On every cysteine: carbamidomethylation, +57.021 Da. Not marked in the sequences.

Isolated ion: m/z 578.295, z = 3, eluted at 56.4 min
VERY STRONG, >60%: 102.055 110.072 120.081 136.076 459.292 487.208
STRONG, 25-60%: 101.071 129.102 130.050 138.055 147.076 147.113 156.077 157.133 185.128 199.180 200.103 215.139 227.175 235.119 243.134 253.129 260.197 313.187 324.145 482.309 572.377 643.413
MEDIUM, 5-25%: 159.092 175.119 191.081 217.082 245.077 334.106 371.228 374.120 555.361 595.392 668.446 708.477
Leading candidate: YWHPFTEEAIAQIK 0.90
Elemental formula: C83H117N19O22
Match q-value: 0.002
Protein: Ferrochelatase (hemH, Q31S00)
Protein positions: 100-113
Neutral mass: 1731.863 Da
Explained peaks:
101.071,imm Q
102.055,imm E
110.072,imm H
120.081,imm F
129.102,y1-H2O
136.076,imm Y
147.113,y1
157.133,internal AI-CO
159.092,imm W
185.128,internal AI
200.103,internal AQ
235.119,internal HP
260.197,y2
313.187,internal IAQ
324.145,internal WH
371.228,y3-NH3
459.292,y4
487.208,b3
572.377,y5
643.413,y6

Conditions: Sample from Synechococcus elongatus PCC 7942 = FACHB-805. The study examines how thylakoid membranes and photosynthetic complexes are formed in the cyanobacterium Synechococcus elongatus PCC 7942. Thylakoid biogenesis was modulated by light: cultures were grown 14 days under growth light or high light, then the high-light culture was moved to low light for 5 days. Thylakoid membrane proteomes were compared across these stages by label-free quantification. Conditions of this sample: strain: PCC 7942; material: isolated thylakoid membranes; genotype: wild type; medium: BG11; treatment: growth light (40 µmol photons m-2 s-1); time: 14 days. Protein cleavage by trypsin. Tandem mass spectra were obtained on Q Exactive.